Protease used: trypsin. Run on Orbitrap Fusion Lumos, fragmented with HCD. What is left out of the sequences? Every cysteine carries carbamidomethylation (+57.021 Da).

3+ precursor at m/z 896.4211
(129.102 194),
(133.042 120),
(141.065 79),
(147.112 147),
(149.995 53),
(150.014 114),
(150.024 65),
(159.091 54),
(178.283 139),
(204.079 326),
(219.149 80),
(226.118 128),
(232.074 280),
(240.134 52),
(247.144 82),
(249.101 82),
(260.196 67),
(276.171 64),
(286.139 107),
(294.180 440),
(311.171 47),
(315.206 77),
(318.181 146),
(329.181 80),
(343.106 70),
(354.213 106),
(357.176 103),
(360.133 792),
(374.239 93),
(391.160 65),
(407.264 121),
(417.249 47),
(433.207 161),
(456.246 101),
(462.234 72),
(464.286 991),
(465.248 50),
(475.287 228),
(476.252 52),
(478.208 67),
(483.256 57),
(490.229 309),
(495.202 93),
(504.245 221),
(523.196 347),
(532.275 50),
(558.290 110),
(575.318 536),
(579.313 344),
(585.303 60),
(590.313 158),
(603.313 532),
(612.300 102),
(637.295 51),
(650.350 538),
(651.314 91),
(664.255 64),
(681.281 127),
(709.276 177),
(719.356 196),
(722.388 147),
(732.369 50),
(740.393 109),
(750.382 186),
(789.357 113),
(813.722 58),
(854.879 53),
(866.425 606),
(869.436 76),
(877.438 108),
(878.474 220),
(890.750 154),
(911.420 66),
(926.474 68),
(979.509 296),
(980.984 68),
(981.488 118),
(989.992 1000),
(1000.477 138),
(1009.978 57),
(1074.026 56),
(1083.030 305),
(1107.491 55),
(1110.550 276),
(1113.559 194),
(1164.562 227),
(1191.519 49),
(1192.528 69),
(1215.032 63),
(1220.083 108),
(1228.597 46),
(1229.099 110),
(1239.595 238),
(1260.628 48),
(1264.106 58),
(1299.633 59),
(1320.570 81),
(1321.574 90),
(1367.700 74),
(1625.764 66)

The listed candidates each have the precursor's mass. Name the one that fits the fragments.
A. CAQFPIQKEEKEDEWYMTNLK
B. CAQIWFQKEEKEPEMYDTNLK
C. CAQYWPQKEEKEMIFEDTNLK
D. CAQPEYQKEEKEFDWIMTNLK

C, sequence CAQYWPQKEEKEMIFEDTNLK.

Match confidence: 99%
Fragment annotation: 147.112: y1, 260.196: y2, 374.239: y3, 475.287: y4, 590.313: y5, 719.356: y6, 866.425: y7, 979.509: y8, 1110.550: y9, 1239.595: y10, 1367.700: y11, 1625.764: y13, 877.438: y14++, 989.992: y16++, 1083.030: y17++, 1164.562: y18++, 1228.597: y19++, 1264.106: y20++, 232.074: b2, 360.133: b3, 523.196: b4, 709.276: b5, 1191.519: b9, 1320.570: b10, 789.357: b12++, 854.879: b13++, 911.420: b14++, 129.102: y1-H2O, 980.984: y16-H2O++, 981.488: y16-NH3++, 1074.026: y17-H2O++, 1220.083: y19-NH3++, 343.106: b3-NH3, 133.042: a1, 204.079: a2, 495.202: a4, 681.281: a5, 890.750: prec-NH3+++, 226.118: PQ internal, 311.171: TNL-H2O internal, 329.181: TNL internal, 354.213: PQK internal, 478.208: QYW internal, 483.256: PQKE internal, 612.300: PQKEE internal, 740.393: PQKEEK internal, 159.091: immonium W, 1192.528: b9 isotope, 1229.099: y19++ isotope, 1321.574: b10 isotope